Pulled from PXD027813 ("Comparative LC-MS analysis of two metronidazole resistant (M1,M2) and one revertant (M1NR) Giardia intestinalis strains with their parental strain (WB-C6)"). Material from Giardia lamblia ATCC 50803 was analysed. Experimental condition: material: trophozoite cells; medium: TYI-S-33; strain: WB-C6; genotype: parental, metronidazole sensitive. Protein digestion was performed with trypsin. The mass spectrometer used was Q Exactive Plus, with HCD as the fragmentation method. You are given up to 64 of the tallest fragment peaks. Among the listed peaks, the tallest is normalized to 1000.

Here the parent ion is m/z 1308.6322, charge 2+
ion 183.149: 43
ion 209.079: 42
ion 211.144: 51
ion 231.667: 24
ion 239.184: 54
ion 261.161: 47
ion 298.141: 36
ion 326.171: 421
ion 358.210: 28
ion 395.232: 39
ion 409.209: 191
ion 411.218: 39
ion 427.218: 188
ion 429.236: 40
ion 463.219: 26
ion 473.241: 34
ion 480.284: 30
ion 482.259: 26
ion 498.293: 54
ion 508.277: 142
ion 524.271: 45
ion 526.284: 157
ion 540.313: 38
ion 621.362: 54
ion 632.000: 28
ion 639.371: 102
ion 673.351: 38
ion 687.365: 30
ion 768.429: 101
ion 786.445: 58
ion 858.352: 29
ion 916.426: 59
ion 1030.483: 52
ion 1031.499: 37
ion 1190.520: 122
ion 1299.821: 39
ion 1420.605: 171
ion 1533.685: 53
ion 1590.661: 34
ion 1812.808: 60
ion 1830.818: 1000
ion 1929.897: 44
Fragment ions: y3 395.232 | y4 524.271 | y8 916.426 | y10 1030.483 | y11 1190.520 | y13 1420.605 | y14 1533.685 | y17 1830.818 | y18 1929.897 | b2 261.161 | b3 358.210 | b6 687.365 | b7 786.445 | y17-18 1812.808 | b7-18 768.429 | internal PL-28 183.149 | internal PL 211.144 | internal PAE 298.141 | internal PLD 326.171 | internal PLDT 427.218 | internal LDTV 429.236 | internal FPLD 473.241 | internal PLDTV 526.284
Interpretation: LFPLDTVPAEITEC[Carbamidomethyl]GGSASFEFTK (confidence 0.90)
Modified residues: carbamidomethylation on C14
Chemical formula: C118H178N26O39S
Error: +1.3 ppm
Bond coverage: 11 of 23
Protein: Elongation factor 1-gamma (GL50803_0012102, A8BFR0)
Location: 338-361
Neutral mass: 2615.250 Da
Cleavage: one end was not made by the enzyme
Order taken from the database: L1-F2, L4-T6, P8-E10, T12-E13, S17-F20, F22-K24